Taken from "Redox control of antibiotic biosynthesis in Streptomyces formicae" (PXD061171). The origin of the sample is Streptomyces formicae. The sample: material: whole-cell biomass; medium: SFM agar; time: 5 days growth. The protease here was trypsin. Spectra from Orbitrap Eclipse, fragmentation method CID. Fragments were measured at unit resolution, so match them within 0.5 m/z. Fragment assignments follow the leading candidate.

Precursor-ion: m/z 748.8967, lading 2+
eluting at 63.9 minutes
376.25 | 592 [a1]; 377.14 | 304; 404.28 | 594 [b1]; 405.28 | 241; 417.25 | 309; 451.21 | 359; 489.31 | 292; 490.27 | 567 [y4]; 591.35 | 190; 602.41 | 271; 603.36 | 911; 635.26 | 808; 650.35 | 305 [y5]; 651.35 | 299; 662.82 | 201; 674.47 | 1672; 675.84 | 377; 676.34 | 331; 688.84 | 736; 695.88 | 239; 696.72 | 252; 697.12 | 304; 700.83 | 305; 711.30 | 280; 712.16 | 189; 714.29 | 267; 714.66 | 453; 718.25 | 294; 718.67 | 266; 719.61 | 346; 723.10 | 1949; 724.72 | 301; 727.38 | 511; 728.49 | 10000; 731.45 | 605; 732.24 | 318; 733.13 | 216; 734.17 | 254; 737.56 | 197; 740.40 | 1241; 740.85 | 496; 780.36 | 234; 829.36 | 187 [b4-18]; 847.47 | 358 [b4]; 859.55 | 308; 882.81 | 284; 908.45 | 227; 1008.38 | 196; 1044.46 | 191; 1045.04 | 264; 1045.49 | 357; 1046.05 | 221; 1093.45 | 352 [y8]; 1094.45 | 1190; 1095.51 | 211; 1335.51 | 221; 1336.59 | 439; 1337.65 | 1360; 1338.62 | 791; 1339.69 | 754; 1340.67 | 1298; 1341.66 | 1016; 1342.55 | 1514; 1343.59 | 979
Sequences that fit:
* (tmtpro)-VWQEC(cam)TTLR, probability 0.90
Calculated monoisotopic mass: 1495.7778 Da
Precursor mass error: +0.7 ppm
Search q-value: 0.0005
Protein match: D-inositol 3-phosphate glycosyltransferase (KY5_0165c, A0A291Q0Y9)
Location: 30-38
Taxon: Streptomyces formicae
Precursor neutral mass: 1495.779 Da
Residues the ladder does not order: W2-E4, T6-R9